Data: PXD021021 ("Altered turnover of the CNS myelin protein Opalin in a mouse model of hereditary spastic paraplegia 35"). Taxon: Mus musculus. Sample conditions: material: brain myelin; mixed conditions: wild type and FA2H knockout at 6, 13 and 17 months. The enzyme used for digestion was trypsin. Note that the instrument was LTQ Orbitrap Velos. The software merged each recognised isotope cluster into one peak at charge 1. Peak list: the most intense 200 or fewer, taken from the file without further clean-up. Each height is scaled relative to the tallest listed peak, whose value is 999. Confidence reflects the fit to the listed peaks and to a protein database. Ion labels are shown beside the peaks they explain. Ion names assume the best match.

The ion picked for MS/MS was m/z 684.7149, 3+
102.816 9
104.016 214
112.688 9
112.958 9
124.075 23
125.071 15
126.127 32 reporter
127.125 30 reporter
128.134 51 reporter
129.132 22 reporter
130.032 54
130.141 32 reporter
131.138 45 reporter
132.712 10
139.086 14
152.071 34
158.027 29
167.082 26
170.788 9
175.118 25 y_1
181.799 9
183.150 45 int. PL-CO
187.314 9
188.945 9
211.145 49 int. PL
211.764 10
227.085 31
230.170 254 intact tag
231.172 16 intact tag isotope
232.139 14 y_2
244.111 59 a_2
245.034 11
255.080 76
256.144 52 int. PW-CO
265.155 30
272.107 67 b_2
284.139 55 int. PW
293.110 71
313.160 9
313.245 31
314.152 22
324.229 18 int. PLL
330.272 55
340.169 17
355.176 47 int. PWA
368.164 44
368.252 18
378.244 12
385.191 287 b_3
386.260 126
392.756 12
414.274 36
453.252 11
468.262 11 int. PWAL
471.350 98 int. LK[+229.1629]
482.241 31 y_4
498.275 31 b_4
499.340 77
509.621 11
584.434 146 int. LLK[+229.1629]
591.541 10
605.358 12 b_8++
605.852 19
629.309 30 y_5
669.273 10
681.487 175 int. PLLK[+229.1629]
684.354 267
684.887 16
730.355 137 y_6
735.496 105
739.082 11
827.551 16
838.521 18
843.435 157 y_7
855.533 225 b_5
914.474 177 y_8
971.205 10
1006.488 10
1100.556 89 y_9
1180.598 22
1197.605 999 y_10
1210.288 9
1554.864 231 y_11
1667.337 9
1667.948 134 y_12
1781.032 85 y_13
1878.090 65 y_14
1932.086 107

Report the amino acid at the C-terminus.
Arginine [R].

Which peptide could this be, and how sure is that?
C[+71.0371]PLLK[+229.1629]PWALTFSYGR [99%]

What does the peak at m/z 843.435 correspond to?
At m/z 843.435: y_7, corresponding to the last 7 residues (LTFSYGR), charge 1+.

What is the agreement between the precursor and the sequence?
Computed m/z 684.7149, giving 0.0 ppm error.

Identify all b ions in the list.
b2, b3, b4, b5 and b8.